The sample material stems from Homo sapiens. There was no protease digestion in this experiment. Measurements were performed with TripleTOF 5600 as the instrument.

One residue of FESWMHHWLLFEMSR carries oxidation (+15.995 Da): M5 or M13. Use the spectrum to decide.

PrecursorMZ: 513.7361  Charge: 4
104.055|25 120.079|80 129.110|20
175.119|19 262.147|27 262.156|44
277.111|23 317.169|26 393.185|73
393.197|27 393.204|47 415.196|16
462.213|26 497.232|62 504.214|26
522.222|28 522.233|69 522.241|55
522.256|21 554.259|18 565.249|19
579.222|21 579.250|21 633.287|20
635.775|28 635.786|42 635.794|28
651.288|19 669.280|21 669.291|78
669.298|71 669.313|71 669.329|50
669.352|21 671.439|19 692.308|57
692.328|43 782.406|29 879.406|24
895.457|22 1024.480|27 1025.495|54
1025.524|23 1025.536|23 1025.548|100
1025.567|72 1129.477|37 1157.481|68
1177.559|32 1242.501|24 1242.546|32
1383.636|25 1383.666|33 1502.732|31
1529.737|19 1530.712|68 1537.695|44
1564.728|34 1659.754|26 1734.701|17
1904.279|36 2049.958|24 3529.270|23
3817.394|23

M5 fits y4 at 522.233, y5 at 669.298 and b8 at 1157.481; the alternative, M13, fails to. Modification site M5, peptide FESWM[+15.9949]HHWLLFEMSR.

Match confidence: 95%
Peaks accounted for: 104.055 [Imm-M], 120.079 [Imm-F], 175.119 [y1], 262.147 [y2], 277.111 [b2], 393.197 [y3], 504.214 [y4-H2O], 522.233 [y4], 579.222 [b8^2+], 635.775 [b9^2+], 651.288 [y5-H2O], 669.298 [y5], 669.329 [y10-H2O^2+], 692.328 [b10^2+], 782.406 [y6], 879.406 [y13-H2O^2+], 895.457 [y7], 1129.477 [a8], 1157.481 [b8], 1383.636 [b10], 1502.732 [y11], 1530.712 [b11], 1659.754 [b12]